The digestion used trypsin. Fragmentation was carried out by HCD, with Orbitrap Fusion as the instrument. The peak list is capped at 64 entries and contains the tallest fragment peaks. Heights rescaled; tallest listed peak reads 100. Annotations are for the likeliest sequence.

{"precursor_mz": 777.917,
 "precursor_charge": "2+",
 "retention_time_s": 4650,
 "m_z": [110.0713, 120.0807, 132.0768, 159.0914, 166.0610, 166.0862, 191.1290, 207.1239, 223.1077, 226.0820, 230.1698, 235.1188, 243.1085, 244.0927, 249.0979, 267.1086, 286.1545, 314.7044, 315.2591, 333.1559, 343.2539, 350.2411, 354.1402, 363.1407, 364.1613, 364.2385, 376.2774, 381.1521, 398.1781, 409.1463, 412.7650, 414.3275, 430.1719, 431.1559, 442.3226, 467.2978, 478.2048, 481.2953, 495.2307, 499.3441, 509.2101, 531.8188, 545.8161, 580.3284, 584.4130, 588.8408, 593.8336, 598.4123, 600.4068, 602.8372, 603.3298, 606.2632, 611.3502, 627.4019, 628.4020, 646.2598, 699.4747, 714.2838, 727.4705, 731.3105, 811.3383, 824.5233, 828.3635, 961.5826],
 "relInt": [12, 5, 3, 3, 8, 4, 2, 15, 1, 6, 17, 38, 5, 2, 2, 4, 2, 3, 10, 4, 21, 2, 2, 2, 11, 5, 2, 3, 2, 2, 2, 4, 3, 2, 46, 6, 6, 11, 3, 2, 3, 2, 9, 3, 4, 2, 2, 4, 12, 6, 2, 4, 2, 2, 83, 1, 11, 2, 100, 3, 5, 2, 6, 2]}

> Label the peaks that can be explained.
- imm. H, 110.0713
- imm. F, 120.0807
- imm. W, 159.0914
- y1, 166.0862
- PH-CO internal, 207.1239
- y2, 223.1077
- EN-H2O internal, 226.0820
- whole tag, 230.1698
- PH internal, 235.1188
- NQ internal, 243.1085
- EN internal, 244.0927
- HE-H2O internal, 249.0979
- HE internal, 267.1086
- VW internal, 286.1545
- a1, 315.2591
- y3-H2O, 333.1559
- b1, 343.2539
- HEN-H2O internal, 363.1407
- PHE internal, 364.1613
- HEN internal, 381.1521
- a2, 414.3275
- b2, 442.3226
- PHEN internal, 478.2048
- b6++, 481.2953
- HENQ internal, 509.2101
- b7++, 545.8161
- b8-H2O++, 593.8336
- a3, 600.4068
- b8++, 602.8372
- PHENQ internal, 606.2632
- b3, 628.4020
- a4, 699.4747
- y6-NH3, 714.2838
- b4, 727.4705
- y6, 731.3105
- y7-NH3, 811.3383
- b5, 824.5233
- y7, 828.3635
- b6, 961.5826

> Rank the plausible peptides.
#1 (+229.16)-LVWVPHENQGF (prob. 99%)

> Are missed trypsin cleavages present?
Count: 0.